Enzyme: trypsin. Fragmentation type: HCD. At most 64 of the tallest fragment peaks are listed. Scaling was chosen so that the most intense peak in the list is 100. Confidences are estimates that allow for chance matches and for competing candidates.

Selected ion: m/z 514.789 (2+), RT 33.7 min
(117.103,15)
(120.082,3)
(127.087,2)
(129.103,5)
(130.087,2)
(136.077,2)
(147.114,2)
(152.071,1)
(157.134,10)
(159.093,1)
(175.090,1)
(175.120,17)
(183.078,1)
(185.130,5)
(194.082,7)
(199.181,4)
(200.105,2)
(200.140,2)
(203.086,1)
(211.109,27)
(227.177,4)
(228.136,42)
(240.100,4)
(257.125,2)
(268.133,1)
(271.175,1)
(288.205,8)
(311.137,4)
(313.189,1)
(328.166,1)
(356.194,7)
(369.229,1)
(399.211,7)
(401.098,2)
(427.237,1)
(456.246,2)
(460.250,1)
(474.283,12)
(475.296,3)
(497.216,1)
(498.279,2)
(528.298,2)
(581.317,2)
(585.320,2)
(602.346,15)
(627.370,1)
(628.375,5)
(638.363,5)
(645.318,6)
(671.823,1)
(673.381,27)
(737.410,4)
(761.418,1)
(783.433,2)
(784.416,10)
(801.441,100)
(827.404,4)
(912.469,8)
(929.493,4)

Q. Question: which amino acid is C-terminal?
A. R = arginine.

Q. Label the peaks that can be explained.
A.
ion	m/z
y_1	175.120
y_2	288.205
y_3	474.283
y_4	602.346
y_5	673.381
y_6	801.441
y_7	929.493
b_2	228.136
b_3	356.194
y_2-NH3	271.175
y_4-NH3	585.320
y_6-NH3	784.416
y_7-NH3	912.469
b_2-NH3	211.109
a_2	200.140
internal QA	200.105
internal QQ	257.125
internal QQA	328.166
Imm-W	159.093

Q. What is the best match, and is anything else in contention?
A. VQQAQWLR, probability 99%